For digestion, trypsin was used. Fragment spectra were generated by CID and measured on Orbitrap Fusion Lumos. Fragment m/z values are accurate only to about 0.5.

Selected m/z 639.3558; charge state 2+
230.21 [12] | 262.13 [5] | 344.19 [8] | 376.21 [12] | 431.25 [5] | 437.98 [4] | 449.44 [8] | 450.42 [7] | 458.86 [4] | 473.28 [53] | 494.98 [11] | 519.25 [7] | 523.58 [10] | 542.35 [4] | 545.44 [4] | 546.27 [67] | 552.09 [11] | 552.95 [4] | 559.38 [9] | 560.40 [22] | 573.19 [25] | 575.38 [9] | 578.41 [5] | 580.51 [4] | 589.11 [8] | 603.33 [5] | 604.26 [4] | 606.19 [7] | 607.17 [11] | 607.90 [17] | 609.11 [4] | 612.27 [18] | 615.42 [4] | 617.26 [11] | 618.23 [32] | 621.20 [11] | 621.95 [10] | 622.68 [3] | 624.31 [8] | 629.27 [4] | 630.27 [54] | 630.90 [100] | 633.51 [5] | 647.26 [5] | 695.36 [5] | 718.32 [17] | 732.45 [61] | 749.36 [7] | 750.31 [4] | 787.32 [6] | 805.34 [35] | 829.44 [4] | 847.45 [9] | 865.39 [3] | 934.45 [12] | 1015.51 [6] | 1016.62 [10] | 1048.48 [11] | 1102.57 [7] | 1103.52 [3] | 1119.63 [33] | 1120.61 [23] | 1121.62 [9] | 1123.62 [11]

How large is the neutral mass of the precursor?
From (m/z − 1.00728) × 2 we get 1276.697 Da.

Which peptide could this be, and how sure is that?
[TMT6plex]-NSDTASPK[TMT6plex] - almost certain, 99%

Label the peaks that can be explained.
b(1) 344.19, y(1) 376.21, b(2) 431.25, y(2) 473.28, y(3)-H2O 542.35, b(3) 546.27, y(3) 560.40, b(4)-H2O 629.27, prec-H2O^2 630.27, b(4) 647.26, b(5) 718.32, y(5) 732.45, b(6)-H2O 787.32, b(6) 805.34, y(6)-H2O 829.44, y(6) 847.45, y(7) 934.45

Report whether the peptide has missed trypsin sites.
No site was missed.